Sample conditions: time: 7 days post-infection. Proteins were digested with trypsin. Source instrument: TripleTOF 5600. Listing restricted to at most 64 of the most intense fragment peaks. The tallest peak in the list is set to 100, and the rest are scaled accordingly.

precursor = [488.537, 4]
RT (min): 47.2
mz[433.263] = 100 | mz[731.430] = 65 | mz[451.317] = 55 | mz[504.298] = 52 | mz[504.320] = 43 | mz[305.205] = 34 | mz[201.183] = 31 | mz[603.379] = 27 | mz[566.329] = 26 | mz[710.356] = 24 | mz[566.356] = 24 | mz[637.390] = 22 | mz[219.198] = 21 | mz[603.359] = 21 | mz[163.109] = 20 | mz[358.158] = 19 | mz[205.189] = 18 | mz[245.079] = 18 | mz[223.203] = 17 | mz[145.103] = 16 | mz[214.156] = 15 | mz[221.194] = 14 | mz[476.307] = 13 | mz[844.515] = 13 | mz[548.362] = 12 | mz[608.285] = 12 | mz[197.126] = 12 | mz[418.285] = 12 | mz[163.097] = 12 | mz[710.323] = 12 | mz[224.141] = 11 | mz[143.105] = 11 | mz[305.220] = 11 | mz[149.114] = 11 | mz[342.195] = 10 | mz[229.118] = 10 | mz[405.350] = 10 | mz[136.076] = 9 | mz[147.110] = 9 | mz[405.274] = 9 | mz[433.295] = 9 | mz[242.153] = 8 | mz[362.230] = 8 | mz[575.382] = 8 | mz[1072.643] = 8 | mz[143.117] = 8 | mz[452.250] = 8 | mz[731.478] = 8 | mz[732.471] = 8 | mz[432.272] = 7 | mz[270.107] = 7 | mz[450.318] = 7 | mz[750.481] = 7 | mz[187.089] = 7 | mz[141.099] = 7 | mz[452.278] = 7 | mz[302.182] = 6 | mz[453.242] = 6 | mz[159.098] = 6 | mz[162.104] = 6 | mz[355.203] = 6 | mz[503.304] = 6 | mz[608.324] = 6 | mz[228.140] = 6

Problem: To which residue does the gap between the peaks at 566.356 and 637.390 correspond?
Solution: Here the gap is 71.034, a match for alanine (A) with its residue mass of 71.037.

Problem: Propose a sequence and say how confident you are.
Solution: [iTRAQ8plex]-QAVQILDELADK[iTRAQ8plex]
Assignment confidence: 0.99

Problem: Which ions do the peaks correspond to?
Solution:
  405.274 a1
  433.263 b1
  451.317 y1
  476.307 a2
  566.356 y2
  575.382 a3
  603.379 b3
  637.390 y3
  731.430 b4
  750.481 y4
  844.515 b5
  1072.643 b7

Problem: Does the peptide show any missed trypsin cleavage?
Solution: It has none.

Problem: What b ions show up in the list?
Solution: b1, b3, b4, b5 and b7.

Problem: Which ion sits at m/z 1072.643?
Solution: Peak m/z 1072.643 -> b7: the first 7 residues (QAVQILD), charge 1+.

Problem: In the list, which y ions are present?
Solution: y1, y2, y3 and y4.